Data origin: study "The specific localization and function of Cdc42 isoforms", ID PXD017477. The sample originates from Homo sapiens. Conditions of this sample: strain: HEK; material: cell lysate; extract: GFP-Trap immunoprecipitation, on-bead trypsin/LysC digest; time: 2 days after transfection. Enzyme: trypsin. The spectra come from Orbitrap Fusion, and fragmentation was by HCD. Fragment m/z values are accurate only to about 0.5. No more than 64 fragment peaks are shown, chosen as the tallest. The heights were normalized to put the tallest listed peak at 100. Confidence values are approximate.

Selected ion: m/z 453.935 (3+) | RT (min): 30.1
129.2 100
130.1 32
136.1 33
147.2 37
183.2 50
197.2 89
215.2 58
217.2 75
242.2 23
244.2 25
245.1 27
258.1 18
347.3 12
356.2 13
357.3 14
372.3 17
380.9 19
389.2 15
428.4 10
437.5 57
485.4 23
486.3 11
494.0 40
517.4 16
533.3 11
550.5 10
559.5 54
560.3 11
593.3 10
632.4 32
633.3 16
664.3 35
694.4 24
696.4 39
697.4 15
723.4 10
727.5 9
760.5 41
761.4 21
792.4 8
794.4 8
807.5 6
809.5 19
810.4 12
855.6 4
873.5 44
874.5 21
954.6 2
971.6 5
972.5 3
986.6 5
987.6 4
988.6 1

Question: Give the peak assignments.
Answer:
- 129.2: y1-18
- 147.2: y1
- 215.2: a2
- 258.1: y2-18
- 380.9: y6^2
- 389.2: y3
- 428.4: y7-18^2
- 437.5: y7^2
- 494.0: y8^2
- 517.4: y4
- 550.5: y9-18^2
- 559.5: y9^2
- 632.4: y5
- 633.3: y5 iso1
- 760.5: y6
- 761.4: y6 iso1
- 855.6: y7-18
- 873.5: y7
- 874.5: y7 iso1
- 954.6: b8-17
- 971.6: b8
- 972.5: b8 iso1
- 986.6: y8
- 987.6: y8 iso1

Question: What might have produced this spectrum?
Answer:
1. EIMILKDKLEK (highly likely, 95%)

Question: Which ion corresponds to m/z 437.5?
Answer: Ion: y7^2. m/z: 437.5. Corresponds to the last 7 residues (LKDKLEK), charge 2+.